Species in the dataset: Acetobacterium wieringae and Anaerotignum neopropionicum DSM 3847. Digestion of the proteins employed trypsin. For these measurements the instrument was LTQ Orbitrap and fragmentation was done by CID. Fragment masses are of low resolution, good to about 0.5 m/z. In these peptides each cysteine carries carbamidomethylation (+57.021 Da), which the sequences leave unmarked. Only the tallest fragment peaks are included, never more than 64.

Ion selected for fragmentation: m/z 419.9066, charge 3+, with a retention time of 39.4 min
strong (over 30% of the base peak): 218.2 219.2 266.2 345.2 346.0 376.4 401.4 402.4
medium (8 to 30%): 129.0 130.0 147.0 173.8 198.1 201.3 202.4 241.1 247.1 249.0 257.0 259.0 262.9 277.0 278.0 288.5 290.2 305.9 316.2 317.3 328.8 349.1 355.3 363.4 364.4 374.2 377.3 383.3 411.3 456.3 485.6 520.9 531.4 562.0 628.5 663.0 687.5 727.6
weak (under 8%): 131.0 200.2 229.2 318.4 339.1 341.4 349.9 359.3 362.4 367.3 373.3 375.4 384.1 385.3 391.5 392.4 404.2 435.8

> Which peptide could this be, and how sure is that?
QSIIEGVIAEAK
Reliability: 0.98
Alternative assignments: none

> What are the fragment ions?
147.0: y1, 198.1: b2-18, 200.2: y2-18, 201.3: y2-17, 218.2: y2, 266.2: y5(2+), 316.2: y6(2+), 364.4: b7(2+), 456.3: b9(2+) or y9-18(2+), 520.9: b10(2+), 531.4: y5, 628.5: b6, 687.5: y7, 727.6: b7

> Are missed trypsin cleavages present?
Missed cleavages: none.

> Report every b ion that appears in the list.
b6, b7 and b10.

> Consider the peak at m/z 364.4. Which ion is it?
Ion: b7(2+). m/z: 364.4. Corresponds to the first 7 residues (QSIIEGV), charge 2+.